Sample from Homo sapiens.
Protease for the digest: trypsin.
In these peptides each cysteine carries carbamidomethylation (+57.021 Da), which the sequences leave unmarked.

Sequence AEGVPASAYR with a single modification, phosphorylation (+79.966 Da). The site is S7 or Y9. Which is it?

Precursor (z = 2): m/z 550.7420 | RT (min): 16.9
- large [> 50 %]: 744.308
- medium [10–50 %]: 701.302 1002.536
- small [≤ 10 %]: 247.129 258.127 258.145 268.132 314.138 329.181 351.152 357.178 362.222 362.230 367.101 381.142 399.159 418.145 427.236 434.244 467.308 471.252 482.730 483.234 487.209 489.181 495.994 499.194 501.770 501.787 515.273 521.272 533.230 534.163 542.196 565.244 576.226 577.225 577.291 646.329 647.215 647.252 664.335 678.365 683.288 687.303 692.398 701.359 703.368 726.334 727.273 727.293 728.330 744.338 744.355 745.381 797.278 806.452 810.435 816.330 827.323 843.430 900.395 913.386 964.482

The site of modification is Y9; the peptide is AEGVPASAY[Phospho]R. It is Y9, and not S7, that fits y2 at 418.145 and y3 at 489.181.

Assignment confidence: 99%
Fragment ions: y2 (418.145); y3 (489.181); y4 (576.226); y5 (647.252); y6 (744.308); y8 (900.395); b4 (357.178); y6-NH3 (727.273); a4 (329.181)